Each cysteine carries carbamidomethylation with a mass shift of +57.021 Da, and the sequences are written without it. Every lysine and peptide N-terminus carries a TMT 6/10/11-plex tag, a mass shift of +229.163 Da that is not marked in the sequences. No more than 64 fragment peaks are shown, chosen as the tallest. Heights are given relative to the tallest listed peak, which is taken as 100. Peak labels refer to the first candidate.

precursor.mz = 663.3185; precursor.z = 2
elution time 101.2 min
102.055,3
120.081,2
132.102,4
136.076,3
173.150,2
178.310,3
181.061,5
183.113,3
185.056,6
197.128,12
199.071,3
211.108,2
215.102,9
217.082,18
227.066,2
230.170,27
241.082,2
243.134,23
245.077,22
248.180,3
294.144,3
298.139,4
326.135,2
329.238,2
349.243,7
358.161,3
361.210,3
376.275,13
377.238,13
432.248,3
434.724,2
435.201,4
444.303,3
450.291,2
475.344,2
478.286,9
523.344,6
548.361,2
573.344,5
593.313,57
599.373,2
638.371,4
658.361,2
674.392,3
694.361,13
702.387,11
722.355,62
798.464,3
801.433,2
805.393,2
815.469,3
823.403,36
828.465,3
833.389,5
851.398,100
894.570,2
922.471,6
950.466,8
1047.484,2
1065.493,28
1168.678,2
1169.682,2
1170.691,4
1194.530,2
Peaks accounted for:
- y1, 132.102
- b1, 377.238
- b2, 478.286
- b3, 593.313
- b4, 722.355
- b5, 851.398
- b6, 950.466
- b7, 1065.493
- b8, 1194.530
- y2-H2O, 243.134
- y3-H2O, 358.161
- b5-H2O, 833.389
- b7-H2O, 1047.484
- a1, 349.243
- a2, 450.291
- a4, 694.361
- a5, 823.403
- a6, 922.471
- internal TD-H2O, 199.071
- internal VD, 215.102
- internal TD, 217.082
- internal DE-H2O, 227.066
- internal DE, 245.077
- Imm-E, 102.055
- Imm-F, 120.081
- cleaved tag, 230.170
Match: FTDEEVDEL (confidence 99%)
Elemental formula: C55[13C]4H89N10[15N]O23
Monoisotopic mass: 1324.6237 Da
Error: -1.0 ppm
Explained intensity: 77%
Backbone bonds with an ion: 8 of 8
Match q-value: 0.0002
Precursor neutral mass: 1324.622 Da
Cleavage: one end was not made by the enzyme
Order not fixed by the main ion series: none

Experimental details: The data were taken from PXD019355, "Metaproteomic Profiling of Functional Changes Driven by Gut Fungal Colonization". Material from Mus musculus was analysed. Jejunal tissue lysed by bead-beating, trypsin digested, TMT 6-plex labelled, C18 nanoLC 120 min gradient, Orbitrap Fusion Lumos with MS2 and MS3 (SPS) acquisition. Sample details: material: jejunal tissue. Protein cleavage by trypsin. For these measurements the instrument was Orbitrap Fusion Lumos and fragmentation was done by HCD.